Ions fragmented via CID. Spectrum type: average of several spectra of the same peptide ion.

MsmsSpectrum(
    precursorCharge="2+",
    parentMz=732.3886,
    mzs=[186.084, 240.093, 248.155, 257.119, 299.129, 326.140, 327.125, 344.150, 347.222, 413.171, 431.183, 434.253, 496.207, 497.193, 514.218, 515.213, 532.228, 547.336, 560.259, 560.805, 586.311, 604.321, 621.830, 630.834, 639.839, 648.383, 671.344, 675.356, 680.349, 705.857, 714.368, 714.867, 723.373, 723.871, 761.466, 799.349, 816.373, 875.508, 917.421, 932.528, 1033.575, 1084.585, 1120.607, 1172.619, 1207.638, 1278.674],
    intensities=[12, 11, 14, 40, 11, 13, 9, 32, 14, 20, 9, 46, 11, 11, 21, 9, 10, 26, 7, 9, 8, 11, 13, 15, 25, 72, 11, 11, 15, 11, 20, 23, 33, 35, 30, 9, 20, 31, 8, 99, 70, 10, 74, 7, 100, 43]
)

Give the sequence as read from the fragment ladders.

Precursor neutral mass is 1462.763 Da (m/z 732.3886, charge state 2+).

y series from the C-terminal end, starting value H2O + H+ (19.018):
y2 248.155: +229.137 = a gap (could be K + T, in either order)
y3 347.222: +99.067 = V
y4 434.253: +87.031 = S
y5 547.336: +113.083 = L/I
y6 648.383: +101.047 = T
y7 761.466: +113.083 = L/I
y8 875.508: +114.042 = N
y9 932.528: +57.020 = G
y10 1033.575: +101.047 = T
y11 1120.607: +87.032 = S
y12 1207.638: +87.031 = S
y13 1278.674: +71.036 = A
From the last y ion to the whole peptide (MH+): 185.10 = a gap (could be A + N, or G + Q, in either order)

b ions: N-terminus first, starting mass one proton (1.007):
b2 186.084: +185.077 = a gap (could be A + N, or G + Q, in either order)
b3 257.119: +71.035 = A
b4 344.150: +87.031 = S
b5 431.183: +87.033 = S
b6 532.228: +101.045 = T
b? 816.373: +284.145 = a gap (could be F + H, or Q + R, in either order)
b? 917.421: +101.048 = T

Reading, N- to C-terminus: {185.077}ASSTGNLTLSV{229.137} (unresolved stretches are given as masses). L = Leu or Ile.

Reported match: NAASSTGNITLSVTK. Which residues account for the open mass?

- NA: calculated 185.080, observed 185.077
- TK: calculated 229.143, observed 229.137
Total: 1462.763 Da calculated, 1462.763 Da from the precursor.

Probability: 99%
Interpreted peaks: b2+ at 186.084 | b3-NH3+ at 240.093 | y2+ at 248.155 | b3+ at 257.119 | b4-H2O+ at 326.140 | b4-NH3+ at 327.125 | b4+ at 344.150 | y3+ at 347.222 | b5-H2O+ at 413.171 | b5+ at 431.183 | y4+ at 434.253 | b6-H2O+ at 514.218 | b6-H2O+ M+1 at 515.213 | b6+ at 532.228 | y5+ at 547.336 | y11++ at 560.805 | y12++ at 604.321 | y13-H2O++ at 630.834 | y13++ at 639.839 | y6+ at 648.383 | y14++ at 675.356 | parent-H2O++ at 723.373 | parent-NH3++ at 723.871 | y7+ at 761.466 | b9-NH3+ at 799.349 | b9+ at 816.373 | y8+ at 875.508 | b10+ at 917.421 | y9+ at 932.528 | y10+ at 1033.575 | y11+ at 1120.607 | y12+ at 1207.638 | y13+ at 1278.674